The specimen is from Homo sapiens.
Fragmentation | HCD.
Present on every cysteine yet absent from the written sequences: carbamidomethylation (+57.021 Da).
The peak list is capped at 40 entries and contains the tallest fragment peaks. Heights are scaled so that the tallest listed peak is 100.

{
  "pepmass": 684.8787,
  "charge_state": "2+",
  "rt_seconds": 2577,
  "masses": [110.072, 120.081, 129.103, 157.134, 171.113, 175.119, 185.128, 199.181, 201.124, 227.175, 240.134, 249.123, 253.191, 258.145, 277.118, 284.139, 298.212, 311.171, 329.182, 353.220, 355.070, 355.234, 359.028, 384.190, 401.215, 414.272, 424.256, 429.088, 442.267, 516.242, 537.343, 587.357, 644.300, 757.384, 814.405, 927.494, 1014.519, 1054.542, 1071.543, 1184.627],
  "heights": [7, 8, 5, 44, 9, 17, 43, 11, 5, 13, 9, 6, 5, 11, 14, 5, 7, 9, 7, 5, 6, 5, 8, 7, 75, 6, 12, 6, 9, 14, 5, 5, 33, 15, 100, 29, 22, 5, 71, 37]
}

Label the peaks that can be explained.
175.119 (y1), 401.215 (y3), 516.242 (y4), 644.300 (y5), 757.384 (y6), 814.405 (y7), 927.494 (y8), 1014.519 (y9), 1071.543 (y10), 1184.627 (y11), 185.128 (b2), 298.212 (b3), 355.234 (b4), 442.267 (b5), 384.190 (y3-NH3), 424.256 (b5-H2O), 537.343 (b6-H2O), 157.134 (a2), 414.272 (a5), 171.113 (internal LG), 199.181 (internal IL-CO), 201.124 (internal SL), 227.175 (internal IL), 240.134 (internal LGS-H2O), 258.145 (internal LGS)

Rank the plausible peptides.
AILGSLGIQDPER
Confidence: 99%

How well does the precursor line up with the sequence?
Theoretical m/z 684.8777; mass error +1.4 ppm.

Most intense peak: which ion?
Peak at m/z 814.405, assigned y7: the last 7 residues (GIQDPER), charge 1+.

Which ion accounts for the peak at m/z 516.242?
You are looking at y4 at m/z 516.242, which corresponds to the last 4 residues (DPER), charge 1+.